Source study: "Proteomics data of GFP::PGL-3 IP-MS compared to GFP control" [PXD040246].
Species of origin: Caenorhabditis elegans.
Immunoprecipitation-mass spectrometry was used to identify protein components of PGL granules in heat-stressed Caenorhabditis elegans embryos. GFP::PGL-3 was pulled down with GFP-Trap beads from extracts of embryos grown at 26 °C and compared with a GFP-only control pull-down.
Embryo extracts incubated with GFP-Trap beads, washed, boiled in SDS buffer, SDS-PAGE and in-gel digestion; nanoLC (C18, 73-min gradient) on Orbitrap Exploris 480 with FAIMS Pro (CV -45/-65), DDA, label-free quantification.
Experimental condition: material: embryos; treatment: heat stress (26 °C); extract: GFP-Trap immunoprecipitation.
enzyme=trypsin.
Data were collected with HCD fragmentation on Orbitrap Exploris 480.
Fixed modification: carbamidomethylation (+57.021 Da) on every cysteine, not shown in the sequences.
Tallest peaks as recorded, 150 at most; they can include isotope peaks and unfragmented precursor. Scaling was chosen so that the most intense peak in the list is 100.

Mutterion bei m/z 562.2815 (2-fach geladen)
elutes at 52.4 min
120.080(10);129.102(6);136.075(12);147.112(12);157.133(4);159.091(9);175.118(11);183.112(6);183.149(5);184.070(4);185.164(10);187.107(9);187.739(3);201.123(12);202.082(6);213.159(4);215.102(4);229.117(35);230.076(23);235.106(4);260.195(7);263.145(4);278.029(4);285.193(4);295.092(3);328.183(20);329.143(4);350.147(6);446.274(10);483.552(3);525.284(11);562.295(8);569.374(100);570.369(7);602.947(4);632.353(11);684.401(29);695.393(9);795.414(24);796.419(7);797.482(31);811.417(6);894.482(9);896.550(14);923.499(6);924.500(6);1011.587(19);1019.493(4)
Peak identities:
- 129.10: y1-H2O
- 136.08: Imm-Y
- 147.11: y1
- 159.09: Imm-W
- 202.08: a2
- 230.08: b2
- 260.20: y2
- 329.14: b3
- 446.27: y3
- 632.35: y4
- 795.41: y5
- 796.42: y5 M+1
- 894.48: y6
Candidate sequences:
* NDVYWWLK: confident, 99%
Elemental formula: C56H74N12O13; Monoisotopic mass: 1122.5498 Da; Precursor error: -1.2 ppm; Explained intensity: 25%; Cleavages seen: 6 of 7; Protein match: TPR-like protein (CELE_Y41D4B.4, Q8WSN7); Protein's organism: Caenorhabditis elegans; Measured neutral mass: 1122.548 Da; Order taken from the database: N1-D2